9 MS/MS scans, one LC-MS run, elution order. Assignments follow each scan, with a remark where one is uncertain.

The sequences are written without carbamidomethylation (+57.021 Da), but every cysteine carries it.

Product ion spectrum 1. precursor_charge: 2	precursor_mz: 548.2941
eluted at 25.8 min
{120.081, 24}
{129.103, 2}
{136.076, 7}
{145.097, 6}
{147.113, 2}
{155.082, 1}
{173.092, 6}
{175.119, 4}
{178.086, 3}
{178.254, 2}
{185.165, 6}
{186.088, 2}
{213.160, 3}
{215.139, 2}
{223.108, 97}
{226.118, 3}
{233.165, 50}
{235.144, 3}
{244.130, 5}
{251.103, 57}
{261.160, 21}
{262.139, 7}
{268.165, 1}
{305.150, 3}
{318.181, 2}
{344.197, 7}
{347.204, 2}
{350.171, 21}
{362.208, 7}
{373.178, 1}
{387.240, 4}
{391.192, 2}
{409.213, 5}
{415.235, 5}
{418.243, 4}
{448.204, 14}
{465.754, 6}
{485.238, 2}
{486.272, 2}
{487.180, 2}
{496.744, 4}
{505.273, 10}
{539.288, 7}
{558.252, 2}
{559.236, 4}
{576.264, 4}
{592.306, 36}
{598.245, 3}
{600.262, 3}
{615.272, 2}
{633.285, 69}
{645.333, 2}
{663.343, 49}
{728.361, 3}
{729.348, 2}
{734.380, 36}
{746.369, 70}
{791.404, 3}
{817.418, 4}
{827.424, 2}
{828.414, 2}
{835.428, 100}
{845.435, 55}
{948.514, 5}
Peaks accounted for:
m/z 120.08: imm F
m/z 145.10: TA-CO internal
m/z 155.08: TA-H2O internal
m/z 173.09: TA internal
m/z 175.12: y1
m/z 215.14: LT internal
m/z 226.12: TAA-H2O internal
m/z 233.17: a2
m/z 244.13: TAA internal
m/z 261.16: b2
m/z 344.20: b3-H2O
m/z 347.20: y3
m/z 362.21: b3
m/z 409.21: y9-H2O²⁺
m/z 415.24: b4-H2O
m/z 418.24: y4
m/z 465.75: y10-H2O²⁺
m/z 486.27: b5-H2O
m/z 505.27: y5
m/z 539.29: parent-H2O²⁺
m/z 592.31: y6
m/z 645.33: y7-H2O
m/z 663.34: y7
m/z 734.38: y8
m/z 817.42: y9-H2O
m/z 835.43: y9
m/z 948.51: y10
Putative peptide: FLTAASSATAR
Estimated probability: 0.99

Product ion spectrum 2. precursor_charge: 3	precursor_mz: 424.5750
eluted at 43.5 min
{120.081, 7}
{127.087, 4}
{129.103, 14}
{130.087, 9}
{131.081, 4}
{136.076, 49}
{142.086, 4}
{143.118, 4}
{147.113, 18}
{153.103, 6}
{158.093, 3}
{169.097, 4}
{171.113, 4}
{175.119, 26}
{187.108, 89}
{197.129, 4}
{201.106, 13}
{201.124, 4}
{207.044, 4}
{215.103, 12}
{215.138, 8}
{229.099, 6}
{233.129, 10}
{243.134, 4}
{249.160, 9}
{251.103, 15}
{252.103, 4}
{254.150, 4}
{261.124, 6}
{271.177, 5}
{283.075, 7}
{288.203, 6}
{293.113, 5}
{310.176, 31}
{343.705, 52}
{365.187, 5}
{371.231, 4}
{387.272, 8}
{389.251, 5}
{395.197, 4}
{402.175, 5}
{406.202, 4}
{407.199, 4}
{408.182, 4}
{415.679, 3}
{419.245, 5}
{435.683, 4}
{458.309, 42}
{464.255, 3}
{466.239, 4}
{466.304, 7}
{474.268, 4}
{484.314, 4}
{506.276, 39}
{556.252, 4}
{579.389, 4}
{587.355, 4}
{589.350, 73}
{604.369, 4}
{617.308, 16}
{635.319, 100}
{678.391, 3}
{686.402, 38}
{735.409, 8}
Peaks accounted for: no assignments
Putative peptide: no reliable match

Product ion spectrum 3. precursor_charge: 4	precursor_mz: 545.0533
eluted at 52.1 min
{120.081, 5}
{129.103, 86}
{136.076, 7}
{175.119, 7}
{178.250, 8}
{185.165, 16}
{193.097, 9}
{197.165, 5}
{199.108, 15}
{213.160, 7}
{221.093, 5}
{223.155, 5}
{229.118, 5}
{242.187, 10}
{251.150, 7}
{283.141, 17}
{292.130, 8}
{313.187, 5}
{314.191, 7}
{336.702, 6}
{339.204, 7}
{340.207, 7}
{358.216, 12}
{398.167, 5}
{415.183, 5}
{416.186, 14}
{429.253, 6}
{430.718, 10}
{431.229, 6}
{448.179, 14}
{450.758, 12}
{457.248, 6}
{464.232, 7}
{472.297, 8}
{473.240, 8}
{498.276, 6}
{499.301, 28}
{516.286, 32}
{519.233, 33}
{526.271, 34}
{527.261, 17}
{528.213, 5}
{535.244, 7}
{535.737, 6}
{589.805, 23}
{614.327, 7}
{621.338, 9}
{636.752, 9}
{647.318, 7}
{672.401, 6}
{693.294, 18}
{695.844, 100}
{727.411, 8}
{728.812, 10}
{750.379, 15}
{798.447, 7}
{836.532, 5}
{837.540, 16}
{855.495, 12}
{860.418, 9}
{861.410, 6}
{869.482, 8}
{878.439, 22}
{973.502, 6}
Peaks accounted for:
m/z 120.08: imm F
m/z 175.12: y1
m/z 185.17: a2
m/z 213.16: b2
m/z 340.21: b6-H2O²⁺
m/z 855.50: y7
m/z 973.50: y17-H2O²⁺
Putative peptide: IVFVTHHGSNTKPIDELLR picked at isotope +1
Estimated probability: 0.30

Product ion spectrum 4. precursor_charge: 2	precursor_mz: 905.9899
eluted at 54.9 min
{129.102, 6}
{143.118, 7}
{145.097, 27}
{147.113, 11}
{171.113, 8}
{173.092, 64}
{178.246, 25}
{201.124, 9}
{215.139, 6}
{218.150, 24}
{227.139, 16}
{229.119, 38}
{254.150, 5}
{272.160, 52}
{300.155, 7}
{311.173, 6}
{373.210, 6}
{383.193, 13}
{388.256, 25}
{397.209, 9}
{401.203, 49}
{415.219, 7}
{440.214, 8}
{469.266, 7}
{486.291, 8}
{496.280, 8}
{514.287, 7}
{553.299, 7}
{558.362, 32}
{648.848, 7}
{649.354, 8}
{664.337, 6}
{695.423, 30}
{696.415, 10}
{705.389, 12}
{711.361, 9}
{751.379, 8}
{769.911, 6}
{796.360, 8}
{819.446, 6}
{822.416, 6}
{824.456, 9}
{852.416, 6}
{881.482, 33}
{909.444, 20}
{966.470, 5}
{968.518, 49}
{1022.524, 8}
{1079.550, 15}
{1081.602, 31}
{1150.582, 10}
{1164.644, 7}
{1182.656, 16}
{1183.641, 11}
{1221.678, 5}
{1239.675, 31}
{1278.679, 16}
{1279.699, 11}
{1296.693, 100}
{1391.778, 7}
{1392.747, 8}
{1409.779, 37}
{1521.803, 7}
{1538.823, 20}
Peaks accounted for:
m/z 129.10: y1-H2O
m/z 143.12: AV-CO internal
m/z 145.10: a2
m/z 147.11: y1
m/z 171.11: AV internal
m/z 173.09: b2
m/z 201.12: y2-NH3
m/z 215.14: TL internal
m/z 218.15: y2
m/z 229.12: VE internal
m/z 254.15: b3-H2O
m/z 272.16: b3
m/z 300.16: AVE internal
m/z 373.21: a4
m/z 383.19: b4-H2O
m/z 388.26: y4
m/z 401.20: b4
m/z 486.29: a5
m/z 496.28: b5-H2O
m/z 514.29: b5
m/z 553.30: b6-H2O
m/z 558.36: y6
m/z 648.85: y14²⁺
m/z 649.35: y14²⁺ M+1
m/z 695.42: y7
m/z 705.39: y15²⁺
m/z 711.36: b8-H2O
m/z 769.91: y16²⁺
m/z 819.45: y17²⁺
m/z 824.46: y8
m/z 881.48: y9
m/z 968.52: y10
m/z 1081.60: y11
m/z 1164.64: y12-H2O
m/z 1182.66: y12
m/z 1239.68: y13
m/z 1278.68: y14-H2O
m/z 1296.69: y14
m/z 1391.78: y15-H2O
m/z 1392.75: y15-NH3
m/z 1409.78: y15
m/z 1521.80: y16-NH3
m/z 1538.82: y16
Putative peptide: TAVELGGTLSGEHGIGIAK picked at isotope +1
Estimated probability: 0.99

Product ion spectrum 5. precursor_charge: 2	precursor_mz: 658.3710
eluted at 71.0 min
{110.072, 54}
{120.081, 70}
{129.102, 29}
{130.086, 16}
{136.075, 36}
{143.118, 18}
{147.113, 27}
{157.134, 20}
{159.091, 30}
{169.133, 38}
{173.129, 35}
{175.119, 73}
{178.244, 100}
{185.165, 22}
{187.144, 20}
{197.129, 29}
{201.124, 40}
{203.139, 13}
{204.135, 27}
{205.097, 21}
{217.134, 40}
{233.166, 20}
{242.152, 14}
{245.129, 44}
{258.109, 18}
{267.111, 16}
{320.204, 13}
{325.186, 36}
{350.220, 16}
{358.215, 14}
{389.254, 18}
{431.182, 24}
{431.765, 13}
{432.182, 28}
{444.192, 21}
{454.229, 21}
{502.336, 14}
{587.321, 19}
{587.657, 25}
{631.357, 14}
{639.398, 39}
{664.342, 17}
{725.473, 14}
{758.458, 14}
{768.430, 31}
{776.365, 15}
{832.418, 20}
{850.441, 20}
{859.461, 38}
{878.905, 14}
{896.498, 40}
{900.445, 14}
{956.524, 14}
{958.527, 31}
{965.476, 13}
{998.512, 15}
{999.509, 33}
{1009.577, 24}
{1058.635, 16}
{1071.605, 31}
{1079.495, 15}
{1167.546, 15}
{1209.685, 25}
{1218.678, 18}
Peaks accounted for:
m/z 120.08: imm F
m/z 129.10: y1-H2O
m/z 130.09: y1-NH3
m/z 147.11: y1
m/z 204.14: y2
m/z 217.13: a2
m/z 245.13: b2
m/z 358.22: b3
m/z 631.36: y6
m/z 859.46: y8
m/z 956.52: b8
m/z 958.53: y9
m/z 1071.61: y10
m/z 1218.68: y11
Putative peptide: PFIVLDRDGVGK
Estimated probability: 0.99

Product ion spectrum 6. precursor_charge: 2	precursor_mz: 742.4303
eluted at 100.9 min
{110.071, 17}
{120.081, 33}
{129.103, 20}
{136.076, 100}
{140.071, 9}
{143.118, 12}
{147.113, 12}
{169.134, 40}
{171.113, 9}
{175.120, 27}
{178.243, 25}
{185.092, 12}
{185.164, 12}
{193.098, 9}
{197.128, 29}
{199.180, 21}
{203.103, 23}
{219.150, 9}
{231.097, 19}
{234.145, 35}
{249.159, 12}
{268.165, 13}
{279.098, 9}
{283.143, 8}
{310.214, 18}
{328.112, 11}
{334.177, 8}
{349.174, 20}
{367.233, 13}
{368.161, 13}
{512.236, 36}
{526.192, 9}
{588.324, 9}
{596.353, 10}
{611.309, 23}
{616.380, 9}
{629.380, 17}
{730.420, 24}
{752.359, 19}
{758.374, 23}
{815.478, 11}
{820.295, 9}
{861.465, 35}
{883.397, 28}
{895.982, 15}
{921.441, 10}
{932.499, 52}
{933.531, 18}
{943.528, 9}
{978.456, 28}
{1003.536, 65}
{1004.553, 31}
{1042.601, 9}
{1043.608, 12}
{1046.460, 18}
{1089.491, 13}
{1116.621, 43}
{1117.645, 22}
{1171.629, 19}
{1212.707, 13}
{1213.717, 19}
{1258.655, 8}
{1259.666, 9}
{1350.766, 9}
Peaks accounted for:
m/z 143.12: a2
m/z 171.11: b2
m/z 175.12: y1
m/z 268.17: b3
m/z 310.21: LPV internal
m/z 367.23: b4
m/z 629.38: y6
m/z 730.42: y7
m/z 861.47: y8
m/z 932.50: y9
m/z 1003.54: y10
m/z 1116.62: y11
Putative peptide: GLPVLAAMTGNIGIR picked at isotope +1
Estimated probability: 0.99

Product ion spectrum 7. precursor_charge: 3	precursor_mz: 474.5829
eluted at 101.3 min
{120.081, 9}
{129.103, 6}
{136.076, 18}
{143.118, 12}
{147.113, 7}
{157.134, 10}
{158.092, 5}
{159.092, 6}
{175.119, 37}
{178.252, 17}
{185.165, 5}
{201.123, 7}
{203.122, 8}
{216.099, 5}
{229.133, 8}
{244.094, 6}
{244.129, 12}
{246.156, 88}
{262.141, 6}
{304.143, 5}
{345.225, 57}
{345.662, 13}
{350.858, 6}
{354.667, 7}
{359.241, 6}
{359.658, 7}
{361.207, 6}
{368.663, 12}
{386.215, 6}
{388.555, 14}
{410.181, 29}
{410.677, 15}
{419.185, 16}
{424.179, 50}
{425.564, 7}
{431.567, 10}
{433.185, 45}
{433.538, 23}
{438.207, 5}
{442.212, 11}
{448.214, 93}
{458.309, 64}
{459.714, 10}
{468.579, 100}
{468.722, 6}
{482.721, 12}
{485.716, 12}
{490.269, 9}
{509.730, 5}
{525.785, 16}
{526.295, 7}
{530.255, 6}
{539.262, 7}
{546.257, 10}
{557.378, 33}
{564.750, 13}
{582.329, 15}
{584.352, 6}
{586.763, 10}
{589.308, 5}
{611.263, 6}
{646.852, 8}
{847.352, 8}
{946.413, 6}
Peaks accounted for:
m/z 158.09: y1-NH3
m/z 175.12: y1
m/z 229.13: y2-NH3
m/z 246.16: y2
m/z 345.23: y3
m/z 350.86: y10³⁺
m/z 388.56: y11³⁺
m/z 431.57: y12³⁺
m/z 458.31: y4
m/z 468.58: parent-H2O³⁺
m/z 490.27: y9²⁺
m/z 525.79: y10²⁺
m/z 557.38: y5
m/z 582.33: y11²⁺
m/z 646.85: y12²⁺
m/z 847.35: b8-H2O
m/z 946.41: b9-H2O
Putative peptide: EELAALAEVIVAR and a calcium ion in place of two protons (+37.947 Da), position not fixed by the fragments
Estimated probability: 0.90

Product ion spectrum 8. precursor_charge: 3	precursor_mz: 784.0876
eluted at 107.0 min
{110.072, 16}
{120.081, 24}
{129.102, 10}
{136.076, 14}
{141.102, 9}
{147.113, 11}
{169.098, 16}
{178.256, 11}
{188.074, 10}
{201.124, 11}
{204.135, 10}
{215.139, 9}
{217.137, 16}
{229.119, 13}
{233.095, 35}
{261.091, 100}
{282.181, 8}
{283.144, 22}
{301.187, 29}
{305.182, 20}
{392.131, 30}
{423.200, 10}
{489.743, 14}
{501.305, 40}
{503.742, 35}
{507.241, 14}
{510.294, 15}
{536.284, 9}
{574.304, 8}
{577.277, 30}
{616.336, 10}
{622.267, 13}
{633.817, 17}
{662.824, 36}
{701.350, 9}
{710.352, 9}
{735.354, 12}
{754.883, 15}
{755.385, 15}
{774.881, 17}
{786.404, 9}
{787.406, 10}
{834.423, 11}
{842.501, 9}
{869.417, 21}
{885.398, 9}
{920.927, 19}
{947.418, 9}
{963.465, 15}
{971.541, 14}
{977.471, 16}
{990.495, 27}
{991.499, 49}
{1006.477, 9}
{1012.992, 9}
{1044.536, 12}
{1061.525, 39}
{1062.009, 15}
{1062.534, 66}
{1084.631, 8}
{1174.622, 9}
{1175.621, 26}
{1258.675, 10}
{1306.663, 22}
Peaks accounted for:
m/z 110.07: imm H
m/z 120.08: imm F
m/z 129.10: y1-H2O
m/z 147.11: y1
m/z 204.14: y2
m/z 305.18: y3
m/z 423.20: b4
m/z 501.31: y5
m/z 503.74: b9²⁺
m/z 536.28: b5
m/z 577.28: b10²⁺
m/z 616.34: y6
m/z 633.82: b11²⁺
m/z 754.88: b13²⁺
m/z 755.39: b13²⁺ M+1
m/z 842.50: y8
m/z 869.42: b8
m/z 971.54: y9
m/z 1006.48: b9
m/z 1084.63: y10
m/z 1175.62: parent²⁺
Putative peptide: N[Deamidated]GLHIFADHFLIEIIDPVTGK
Estimated probability: 0.95

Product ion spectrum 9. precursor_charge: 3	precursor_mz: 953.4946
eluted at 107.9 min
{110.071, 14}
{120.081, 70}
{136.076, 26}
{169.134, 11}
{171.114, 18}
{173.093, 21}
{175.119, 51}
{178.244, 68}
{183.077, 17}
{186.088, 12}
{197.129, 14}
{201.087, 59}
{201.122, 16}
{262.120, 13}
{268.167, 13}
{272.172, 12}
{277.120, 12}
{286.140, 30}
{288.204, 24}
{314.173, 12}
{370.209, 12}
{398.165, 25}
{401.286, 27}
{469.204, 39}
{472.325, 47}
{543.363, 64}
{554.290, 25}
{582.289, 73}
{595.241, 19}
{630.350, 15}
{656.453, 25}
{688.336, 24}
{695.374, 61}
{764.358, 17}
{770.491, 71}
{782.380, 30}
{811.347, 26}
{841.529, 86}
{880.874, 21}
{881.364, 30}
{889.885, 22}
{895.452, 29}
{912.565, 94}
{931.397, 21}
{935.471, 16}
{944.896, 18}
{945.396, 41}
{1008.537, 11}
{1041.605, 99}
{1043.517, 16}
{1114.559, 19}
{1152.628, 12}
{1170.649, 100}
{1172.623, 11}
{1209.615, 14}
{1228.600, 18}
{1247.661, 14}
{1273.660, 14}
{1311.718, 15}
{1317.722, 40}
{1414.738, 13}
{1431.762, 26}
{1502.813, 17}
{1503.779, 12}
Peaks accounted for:
m/z 120.08: imm F
m/z 173.09: a2
m/z 175.12: y1
m/z 183.08: b2-H2O
m/z 186.09: GQ internal
m/z 201.09: b2
m/z 201.12: IS internal
m/z 262.12: NF internal
m/z 277.12: FE internal
m/z 288.20: y2
m/z 314.17: b3
m/z 370.21: GQAI internal
m/z 398.17: PN[Deamidated]GQ internal
m/z 401.29: y3
m/z 469.20: PN[Deamidated]GQA internal
m/z 472.33: y4
m/z 543.36: y5
m/z 582.29: PN[Deamidated]GQAI internal
m/z 656.45: y6
m/z 764.36: b8-H2O
m/z 770.49: y7
m/z 841.53: y8
m/z 895.45: b9
m/z 912.57: y9
m/z 1008.54: b10
m/z 1041.61: y10
m/z 1170.65: y11
m/z 1209.62: b13
m/z 1317.72: y12
m/z 1414.74: y13-NH3
m/z 1431.76: y13
m/z 1502.81: y14
Putative peptide: EAIPN[Deamidated]GQAIISGGFANFEEAANLAALLR
Estimated probability: 0.70
Could also be: EAIPNGQ[Deamidated]AIISGGFANFEEAANLAALLR 0.25
Same sequence; the site is what is uncertain.

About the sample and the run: Sampled organism(s): Moorella thermoacetica ATCC 39073. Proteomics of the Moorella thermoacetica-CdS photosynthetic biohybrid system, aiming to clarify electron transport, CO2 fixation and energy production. The proteins had been digested by trypsin. Mass spectrometer Orbitrap Fusion Lumos, fragmentation HCD.